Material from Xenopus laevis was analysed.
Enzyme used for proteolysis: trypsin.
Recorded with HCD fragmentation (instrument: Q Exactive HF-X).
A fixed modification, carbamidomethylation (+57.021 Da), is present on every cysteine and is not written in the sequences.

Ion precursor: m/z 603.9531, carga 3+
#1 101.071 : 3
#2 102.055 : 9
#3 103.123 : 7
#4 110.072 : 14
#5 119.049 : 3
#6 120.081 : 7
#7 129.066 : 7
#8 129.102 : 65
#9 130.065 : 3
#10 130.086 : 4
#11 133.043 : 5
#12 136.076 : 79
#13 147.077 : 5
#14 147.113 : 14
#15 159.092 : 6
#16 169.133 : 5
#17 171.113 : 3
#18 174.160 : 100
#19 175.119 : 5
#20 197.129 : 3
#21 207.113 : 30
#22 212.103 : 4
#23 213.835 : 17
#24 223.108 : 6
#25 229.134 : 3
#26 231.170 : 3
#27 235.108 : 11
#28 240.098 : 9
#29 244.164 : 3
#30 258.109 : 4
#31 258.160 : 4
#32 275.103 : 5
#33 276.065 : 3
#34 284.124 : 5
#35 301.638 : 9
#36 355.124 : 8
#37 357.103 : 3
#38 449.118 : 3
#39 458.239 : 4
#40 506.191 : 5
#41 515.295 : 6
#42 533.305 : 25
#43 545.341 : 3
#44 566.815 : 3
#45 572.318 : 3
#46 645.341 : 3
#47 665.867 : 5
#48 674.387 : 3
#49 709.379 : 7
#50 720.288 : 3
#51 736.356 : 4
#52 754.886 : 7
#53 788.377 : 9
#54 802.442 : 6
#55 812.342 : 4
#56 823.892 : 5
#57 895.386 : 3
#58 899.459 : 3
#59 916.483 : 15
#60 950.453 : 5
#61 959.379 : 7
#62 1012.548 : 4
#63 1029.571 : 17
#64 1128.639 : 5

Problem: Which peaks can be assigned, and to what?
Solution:
101.071	imm(Q)
102.055	imm(E)
129.102	y(1)-H2O+
130.086	y(1)-NH3+
133.043	imm(C(cam))
136.076	imm(Y)
147.113	y(1)+
207.113	a(2)+
235.108	b(2)+
545.341	y(4)+
674.387	y(5)+
788.377	y(13)++
802.442	y(6)+
823.892	y(14)++
899.459	y(7)-NH3+
916.483	y(7)+
1012.548	y(8)-NH3+
1029.571	y(8)+
1128.639	y(9)+

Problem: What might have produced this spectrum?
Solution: {"YAGDDCVLNQEELRK": "very strong, 99%"}

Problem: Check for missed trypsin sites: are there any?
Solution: No cut occurred after R14, so the count is 1.

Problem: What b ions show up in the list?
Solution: b2.

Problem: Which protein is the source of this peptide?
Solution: Protein S100-G (LOC108700424, A0A1L8F535), residues 23 to 37.

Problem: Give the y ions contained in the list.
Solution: y1, y4, y5, y6, y7, y8, y9, y13 and y14.